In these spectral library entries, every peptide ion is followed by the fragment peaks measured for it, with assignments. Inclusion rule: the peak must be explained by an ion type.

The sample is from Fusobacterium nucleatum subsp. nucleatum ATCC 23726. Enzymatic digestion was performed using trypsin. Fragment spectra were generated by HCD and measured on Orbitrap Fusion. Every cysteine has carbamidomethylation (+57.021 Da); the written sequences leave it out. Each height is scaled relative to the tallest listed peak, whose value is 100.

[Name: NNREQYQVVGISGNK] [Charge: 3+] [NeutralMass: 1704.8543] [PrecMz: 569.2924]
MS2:
* 147.113(27.8) y1
* 261.156(17.1) y2
* 292.129(15.9) internal-QY
* 318.177(18.0) y3
* 405.210(57.6) y4
* 514.237(24.9) b4
* 575.315(100.0) y6
* 614.302(13.9) a5
* 625.270(15.6) b5-NH3
* 642.296(62.1) b5
* 674.384(66.8) y7
* 773.453(33.6) y8
* 777.364(29.6) a6
* 805.360(42.2) b6
* 905.424(18.5) a7
* 933.419(55.1) b7
* 1004.493(25.7) a8
* 1032.486(16.5) b8
Confidence in the match: 99%

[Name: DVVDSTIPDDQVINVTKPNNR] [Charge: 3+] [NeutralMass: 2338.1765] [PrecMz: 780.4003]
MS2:
* 175.119(29.1) y1
* 187.108(100.0) a2
* 215.103(70.7) b2
* 314.172(16.2) b3
* 328.114(20.4) internal-PDD
* 429.199(16.0) b4
* 456.173(39.1) internal-PDDQ
* 500.259(73.5) y4
* 555.242(33.9) internal-PDDQV
* 628.353(17.0) y5
* 729.402(43.8) y6
* 805.420(54.5) y14(2+)
* 942.512(58.2) y8
* 1055.597(53.1) y9
* 1154.667(17.3) y10
* 1609.831(25.6) y14
Confidence in the match: 99%

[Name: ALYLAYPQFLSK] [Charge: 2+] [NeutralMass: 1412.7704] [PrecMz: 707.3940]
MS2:
* 129.102(4.1) y1-H2O
* 136.076(100.0) Y immonium
* 147.113(4.2) y1
* 157.134(32.8) a2
* 185.129(31.7) b2
* 198.124(3.5) internal-PQ-CO
* 226.119(29.6) internal-PQ
* 233.165(7.6) internal-FL-CO
* 234.145(12.8) y2
* 235.108(3.4) internal-AY
* 249.160(29.6) internal-LY-CO
* 261.161(5.6) internal-FL
* 277.155(23.7) internal-LY
* 347.230(7.1) y3
* 348.193(42.7) b3
* 373.188(34.9) internal-PQF
* 461.278(3.8) b4
* 486.272(15.1) internal-PQFL
* 494.299(20.2) y4
* 536.252(4.7) internal-YPQF
* 573.305(6.2) internal-PQFLS
* 622.355(3.8) y5
* 701.400(4.6) y6-H2O
* 719.411(64.6) y6
* 882.474(22.5) y7
* 953.511(18.5) y8
* 1066.595(8.2) y9
Confidence in the match: 99%

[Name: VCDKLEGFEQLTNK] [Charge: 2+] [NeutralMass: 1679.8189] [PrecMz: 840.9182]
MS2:
* 147.113(39.5) y1
* 232.112(32.6) a2
* 244.130(84.8) y2-NH3
* 258.109(22.4) internal-EQ
* 260.107(78.0) b2
* 261.156(80.4) y2
* 276.065(70.7) internal-CD
* 362.204(100.0) y3
* 375.134(57.9) b3
* 404.161(47.5) internal-CDK
* 462.199(17.2) internal-GFEQ
* 475.289(47.6) y4
* 503.230(27.2) b4
* 517.245(26.8) internal-CDKL
* 586.321(18.2) y5-NH3
* 588.320(17.1) a5
* 598.304(60.8) b5-H2O
* 603.348(28.3) y5
* 616.314(66.2) b5
* 732.391(25.5) y6
* 745.357(37.0) b6
* 791.385(22.2) y13(2+)
* 879.458(18.8) y7
* 936.481(88.1) y8
* 949.446(19.3) b8
* 1047.514(24.8) y9-H2O
* 1065.524(96.1) y9
* 1078.489(20.5) b9
* 1178.607(77.4) y10
* 1206.547(16.8) b10
* 1306.702(18.7) y11
* 1421.729(23.2) y12
Confidence in the match: 99%

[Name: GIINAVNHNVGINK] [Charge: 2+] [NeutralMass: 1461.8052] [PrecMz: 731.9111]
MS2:
* 129.102(89.0) y1-H2O
* 130.086(35.4) y1-NH3
* 143.118(100.0) a2
* 147.113(82.5) y1
* 171.113(70.4) b2
* 244.130(29.3) y2-NH3
* 261.156(84.0) y2
* 299.172(31.4) internal-INA
* 374.241(35.9) y3
* 431.262(45.6) y4
* 644.375(39.3) y6
* 781.433(34.0) y7
* 895.475(58.3) y8
* 994.541(31.8) y9
* 1089.577(27.7) b11
* 1179.622(38.8) y11
Confidence in the match: 99%